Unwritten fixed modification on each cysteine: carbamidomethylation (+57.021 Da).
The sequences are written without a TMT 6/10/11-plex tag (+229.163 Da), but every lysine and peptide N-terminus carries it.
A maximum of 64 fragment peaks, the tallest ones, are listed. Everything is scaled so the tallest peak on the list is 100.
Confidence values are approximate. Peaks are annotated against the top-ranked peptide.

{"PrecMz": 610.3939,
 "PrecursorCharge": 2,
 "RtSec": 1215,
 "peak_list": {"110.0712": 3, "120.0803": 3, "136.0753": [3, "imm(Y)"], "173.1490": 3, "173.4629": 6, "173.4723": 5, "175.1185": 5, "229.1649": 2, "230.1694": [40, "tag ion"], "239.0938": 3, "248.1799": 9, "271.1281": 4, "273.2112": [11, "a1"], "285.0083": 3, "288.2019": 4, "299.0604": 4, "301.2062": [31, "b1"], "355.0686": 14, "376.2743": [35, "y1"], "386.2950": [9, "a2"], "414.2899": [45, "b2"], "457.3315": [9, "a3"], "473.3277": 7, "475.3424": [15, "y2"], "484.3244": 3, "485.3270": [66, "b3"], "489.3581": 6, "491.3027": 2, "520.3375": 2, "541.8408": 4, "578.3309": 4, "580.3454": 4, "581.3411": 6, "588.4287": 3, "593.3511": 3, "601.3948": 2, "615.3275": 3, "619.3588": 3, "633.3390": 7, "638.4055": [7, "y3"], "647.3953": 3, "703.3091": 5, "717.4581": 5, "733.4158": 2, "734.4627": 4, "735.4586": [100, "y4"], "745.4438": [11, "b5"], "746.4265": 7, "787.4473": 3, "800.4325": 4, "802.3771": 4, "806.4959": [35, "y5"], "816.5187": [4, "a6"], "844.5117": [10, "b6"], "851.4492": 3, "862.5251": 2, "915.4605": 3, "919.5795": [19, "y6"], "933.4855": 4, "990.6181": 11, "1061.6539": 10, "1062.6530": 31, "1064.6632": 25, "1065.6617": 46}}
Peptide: ALAPYVK
How sure: high
Chemical formula: C53[13C]8H100N10[15N]2O13
Precursor mass error: -0.8 ppm
Explained intensity: 60%
Backbone bonds with an ion: 6 of 6
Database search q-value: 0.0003
Organism: Chaetomium thermophilum
Neutral mass: 1218.773 Da
Order not shown by the fragments: none

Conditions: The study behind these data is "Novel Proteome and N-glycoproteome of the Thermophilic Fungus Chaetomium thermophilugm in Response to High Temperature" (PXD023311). Sample species: Thermochaetoides thermophila. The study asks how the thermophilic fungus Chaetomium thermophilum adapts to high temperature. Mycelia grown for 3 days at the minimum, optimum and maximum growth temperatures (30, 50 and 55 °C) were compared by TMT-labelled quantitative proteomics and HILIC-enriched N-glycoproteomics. Peptides were generated by digestion with trypsin. The measurements used Q Exactive Plus as the mass spectrometer and HCD for fragmentation.